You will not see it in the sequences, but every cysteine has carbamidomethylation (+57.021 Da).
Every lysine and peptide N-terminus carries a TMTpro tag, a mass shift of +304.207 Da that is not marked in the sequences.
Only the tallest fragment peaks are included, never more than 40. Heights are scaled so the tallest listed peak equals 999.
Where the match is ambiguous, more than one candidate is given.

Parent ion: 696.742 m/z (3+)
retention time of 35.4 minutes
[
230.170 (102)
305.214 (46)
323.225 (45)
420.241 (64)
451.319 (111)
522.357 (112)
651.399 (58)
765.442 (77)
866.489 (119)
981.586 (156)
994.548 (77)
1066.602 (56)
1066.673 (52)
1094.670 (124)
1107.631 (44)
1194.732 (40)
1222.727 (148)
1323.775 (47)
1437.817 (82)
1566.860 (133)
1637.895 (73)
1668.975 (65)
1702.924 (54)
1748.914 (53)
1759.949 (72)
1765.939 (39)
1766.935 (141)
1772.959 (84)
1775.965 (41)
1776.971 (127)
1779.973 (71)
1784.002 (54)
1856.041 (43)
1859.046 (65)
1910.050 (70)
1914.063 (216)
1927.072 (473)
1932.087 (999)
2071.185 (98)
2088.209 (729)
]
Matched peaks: 451.319 y1 +K | 522.357 y2 +A | 651.399 y3 +E | 765.442 y4 +N | 866.489 y5 +T | 994.548 y6 +Q | 1107.631 y7 +I | 1668.975 y9 +KE | 420.241 b1 +D | 981.586 b3 +KE | 1094.670 b4 +I | 1222.727 b5 +Q | 1323.775 b6 +T | 1437.817 b7 +N | 1566.860 b8 +E | 1637.895 b9 +A | 1066.673 a4 | 1194.732 a5 | 2088.209 p | 305.214 whole tag
Candidate sequences:
1. DKEIQTNEAK 99%
Elemental formula: C72[13C]21H157N17[15N]6O29 | Calculated monoisotopic mass: 2087.2044 Da | Measured neutral mass: 2087.204 Da | Order not shown by the fragments: K2-E3

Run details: Biological source: Rattus norvegicus. Recorded for this sample: material: hippocampus; time: young adult (8 weeks old at start); tmt mix: ethanol gavage and water gavage rats; fraction: 23. The digestion used trypsin. Instrument for these spectra: Q Exactive HF.